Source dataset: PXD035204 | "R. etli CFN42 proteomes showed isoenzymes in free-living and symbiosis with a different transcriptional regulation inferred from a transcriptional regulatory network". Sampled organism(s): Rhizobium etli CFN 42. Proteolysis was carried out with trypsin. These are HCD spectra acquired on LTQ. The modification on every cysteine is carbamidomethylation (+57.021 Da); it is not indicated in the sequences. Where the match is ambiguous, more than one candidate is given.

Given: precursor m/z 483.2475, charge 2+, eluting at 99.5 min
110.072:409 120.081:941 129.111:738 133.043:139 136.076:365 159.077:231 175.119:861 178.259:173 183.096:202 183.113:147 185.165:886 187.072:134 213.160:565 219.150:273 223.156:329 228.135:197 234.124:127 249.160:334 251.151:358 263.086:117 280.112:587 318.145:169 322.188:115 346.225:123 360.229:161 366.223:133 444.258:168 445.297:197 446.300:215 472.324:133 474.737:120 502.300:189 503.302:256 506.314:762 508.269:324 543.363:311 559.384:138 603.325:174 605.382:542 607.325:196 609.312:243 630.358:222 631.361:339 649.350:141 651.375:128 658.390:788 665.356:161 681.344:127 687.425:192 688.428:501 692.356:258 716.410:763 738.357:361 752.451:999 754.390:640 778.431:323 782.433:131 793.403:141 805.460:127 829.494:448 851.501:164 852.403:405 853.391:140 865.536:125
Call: CFDAALLR (0.95)
Modifications: only the fixed ones | Share of listed intensity explained: 20% | Taxon: Rhizobium etli | Observed mass: 964.480 Da | Order not fixed by the main ion series: A5-L7
Explained peaks:
Imm-F	120.081
a1	133.043
y1	175.119
a2	280.112
y4	472.324
precursor-NH3++	474.737
y5	543.363
y6	658.390
y7	805.460
Apparently also in the isolation window: LNETWFR (2+), giving b2 228.135, y2 322.188, y3 508.269, y4 609.312, y5 738.357, y6 852.403